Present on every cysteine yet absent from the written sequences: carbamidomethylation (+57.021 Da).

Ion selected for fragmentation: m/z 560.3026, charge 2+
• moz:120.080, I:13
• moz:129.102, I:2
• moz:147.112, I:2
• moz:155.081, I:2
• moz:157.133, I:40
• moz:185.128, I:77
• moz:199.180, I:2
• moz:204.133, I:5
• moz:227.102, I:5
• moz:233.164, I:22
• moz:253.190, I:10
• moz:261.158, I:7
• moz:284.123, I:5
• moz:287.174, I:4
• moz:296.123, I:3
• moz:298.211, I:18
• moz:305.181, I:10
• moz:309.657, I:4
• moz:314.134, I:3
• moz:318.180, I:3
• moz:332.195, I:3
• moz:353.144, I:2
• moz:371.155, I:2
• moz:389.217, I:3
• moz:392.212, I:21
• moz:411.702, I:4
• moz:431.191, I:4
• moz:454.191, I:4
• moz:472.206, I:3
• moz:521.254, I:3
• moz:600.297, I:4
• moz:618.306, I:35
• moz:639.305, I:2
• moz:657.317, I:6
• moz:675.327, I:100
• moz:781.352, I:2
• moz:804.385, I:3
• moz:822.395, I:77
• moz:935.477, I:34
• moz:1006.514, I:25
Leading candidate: IALFGPESTGK
Reliability: 99%
Modified residues: none | Precursor mass error: -5.8 ppm | Bond coverage: 10 of 10 | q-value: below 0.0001 | Protein's organism: Flavobacterium johnsoniae | Order not fixed by the main ion series: none
Assignments: {"147.112": "y(1)+", "204.133": "y(2)+", "305.181": "y(3)+", "392.212": "y(4)+", "521.254": "y(5)+", "618.306": "y(6)+", "309.657": "y(6)++", "675.327": "y(7)+", "822.395": "y(8)+", "411.702": "y(8)++", "935.477": "y(9)+", "1006.514": "y(10)+", "185.128": "b(2)+", "298.211": "b(3)+", "129.102": "y(1)-H2O+", "287.174": "y(3)-H2O+", "600.297": "y(6)-H2O+", "657.317": "y(7)-H2O+", "804.385": "y(8)-H2O+", "157.133": "a(2)+", "155.081": "GP internal", "227.102": "PE internal", "233.164": "LF-CO internal", "261.158": "LF internal", "284.123": "GPE internal", "296.123": "PES-H2O internal", "314.134": "PES internal", "318.180": "LFG internal", "332.195": "ALF internal", "371.155": "GPES internal", "389.217": "ALFG internal", "431.191": "FGPE internal", "120.080": "imm(F)"}

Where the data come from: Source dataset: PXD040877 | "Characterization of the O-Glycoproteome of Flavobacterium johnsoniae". This one is from Flavobacterium johnsoniae UW101. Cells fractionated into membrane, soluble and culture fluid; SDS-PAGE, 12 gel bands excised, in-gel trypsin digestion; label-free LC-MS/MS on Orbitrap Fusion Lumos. Conditions of this sample: strain: UW101; material: soluble fraction; extract: SDS-PAGE gel bands, trypsin digest. Peptides were generated by digestion with trypsin. These spectra were measured on Orbitrap Fusion Lumos.